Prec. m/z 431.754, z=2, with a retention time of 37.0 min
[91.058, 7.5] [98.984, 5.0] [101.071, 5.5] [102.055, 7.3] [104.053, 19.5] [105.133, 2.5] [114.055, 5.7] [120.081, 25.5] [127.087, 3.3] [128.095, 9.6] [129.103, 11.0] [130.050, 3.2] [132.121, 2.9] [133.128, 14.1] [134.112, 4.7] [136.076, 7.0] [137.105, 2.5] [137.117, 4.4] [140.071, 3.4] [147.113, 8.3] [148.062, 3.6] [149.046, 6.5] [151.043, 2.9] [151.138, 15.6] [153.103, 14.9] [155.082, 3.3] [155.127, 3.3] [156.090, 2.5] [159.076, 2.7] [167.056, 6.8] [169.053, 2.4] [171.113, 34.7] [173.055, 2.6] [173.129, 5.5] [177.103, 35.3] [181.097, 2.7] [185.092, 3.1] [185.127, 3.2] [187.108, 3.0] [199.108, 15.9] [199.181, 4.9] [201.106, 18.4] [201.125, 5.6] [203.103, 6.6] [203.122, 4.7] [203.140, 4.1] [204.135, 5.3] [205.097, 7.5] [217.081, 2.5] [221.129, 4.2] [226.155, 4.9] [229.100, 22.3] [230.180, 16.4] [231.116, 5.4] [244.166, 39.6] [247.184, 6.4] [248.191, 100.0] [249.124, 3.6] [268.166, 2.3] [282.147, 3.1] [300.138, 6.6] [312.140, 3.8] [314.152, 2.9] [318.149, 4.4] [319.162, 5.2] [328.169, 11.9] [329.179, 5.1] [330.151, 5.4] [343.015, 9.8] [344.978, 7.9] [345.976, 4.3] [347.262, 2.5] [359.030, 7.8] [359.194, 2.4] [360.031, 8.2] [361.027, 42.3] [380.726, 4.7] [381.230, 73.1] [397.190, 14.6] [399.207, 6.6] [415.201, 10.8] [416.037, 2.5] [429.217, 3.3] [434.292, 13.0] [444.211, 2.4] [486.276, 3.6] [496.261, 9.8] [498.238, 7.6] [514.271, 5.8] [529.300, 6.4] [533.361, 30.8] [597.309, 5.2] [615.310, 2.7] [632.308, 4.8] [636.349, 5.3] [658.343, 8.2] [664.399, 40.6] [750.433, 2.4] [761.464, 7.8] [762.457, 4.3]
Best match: TPMVSVPK(+4)
How sure: 0.99
Other contenders: none in contention
Monoisotopic mass: 861.4932 Da; Intensity explained: 45%; Bonds covered: 7 of 7; Organism: Homo sapiens; Precursor neutral mass: 861.493 Da
Peak annotations: {"151.138": "y1", "248.191": "y2", "347.262": "y3", "434.292": "y4", "533.361": "y5", "664.399": "y6", "381.230": "y7^2", "199.108": "b2", "330.151": "b3", "429.217": "b4", "133.128": "y1-H2O", "134.112": "y1-NH3", "230.180": "y2-H2O", "181.097": "b2-H2O", "312.140": "b3-H2O", "498.238": "b5-H2O", "597.309": "b6-H2O", "171.113": "a2", "300.138": "internal-MVS-H2O", "318.149": "internal-MVS", "328.169": "internal-PMV", "415.201": "internal-PMVS", "514.271": "internal-PMVSV", "104.053": "imm M"}

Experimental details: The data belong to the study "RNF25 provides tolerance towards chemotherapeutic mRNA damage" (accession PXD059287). The origin of the sample is Homo sapiens. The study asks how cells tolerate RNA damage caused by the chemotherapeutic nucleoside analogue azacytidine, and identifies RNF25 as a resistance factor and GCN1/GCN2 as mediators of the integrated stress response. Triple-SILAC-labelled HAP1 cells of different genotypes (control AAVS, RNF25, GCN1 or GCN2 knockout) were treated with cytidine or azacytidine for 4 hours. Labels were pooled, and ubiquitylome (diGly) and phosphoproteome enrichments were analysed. The sample: strain: HAP1; material: cells; dose: 5 µM; time: 4 hours; extract: diGly (ubiquitin remnant) peptide enrichment. Protease for the digest: trypsin. The measurements used Q Exactive Plus as the mass spectrometer and HCD for fragmentation.